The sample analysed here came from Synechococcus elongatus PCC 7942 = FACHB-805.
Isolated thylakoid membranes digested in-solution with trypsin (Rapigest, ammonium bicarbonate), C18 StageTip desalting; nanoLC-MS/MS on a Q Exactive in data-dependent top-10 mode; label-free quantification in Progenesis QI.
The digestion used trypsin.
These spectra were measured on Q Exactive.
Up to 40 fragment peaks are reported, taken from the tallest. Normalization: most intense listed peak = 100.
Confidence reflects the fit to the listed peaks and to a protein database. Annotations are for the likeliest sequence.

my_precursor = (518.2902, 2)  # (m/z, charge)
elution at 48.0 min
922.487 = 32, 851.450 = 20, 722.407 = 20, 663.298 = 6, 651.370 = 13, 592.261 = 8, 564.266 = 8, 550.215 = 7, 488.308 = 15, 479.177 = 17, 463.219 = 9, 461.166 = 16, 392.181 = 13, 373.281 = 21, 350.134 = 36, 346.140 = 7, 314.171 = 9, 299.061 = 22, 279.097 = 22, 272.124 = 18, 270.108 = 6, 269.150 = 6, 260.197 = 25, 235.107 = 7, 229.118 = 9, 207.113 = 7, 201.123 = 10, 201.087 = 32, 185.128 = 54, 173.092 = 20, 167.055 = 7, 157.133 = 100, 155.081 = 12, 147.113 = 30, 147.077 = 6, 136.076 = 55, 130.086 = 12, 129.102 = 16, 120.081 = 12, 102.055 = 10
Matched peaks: a2 at 157.13, imm. Y at 136.08, b2 at 185.13, internal AYD at 350.13, internal AE at 201.09, y8 at 922.49, y1 at 147.11, y2 at 260.20, internal YD at 279.10, y3 at 373.28, y6 at 722.41, internal AE-CO at 173.09, y7 at 851.45, internal AEA at 272.12, internal EAYD at 479.18, y1-H2O at 129.10, y4 at 488.31, internal YDL at 392.18, y5 at 651.37, y1-NH3 at 130.09, imm. E at 102.06, internal DL-CO at 201.12, internal DL at 229.12, b3 at 314.17, internal AYDL at 463.22, internal AY at 235.11, internal AY-CO at 207.11, b6 at 663.30
Proposed peptide: IAEAYDLLK - 0.99
Modifications: none
Theoretical neutral mass: 1034.5648 Da
Bond coverage: 8 of 8
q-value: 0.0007
Stretches of unproven order: none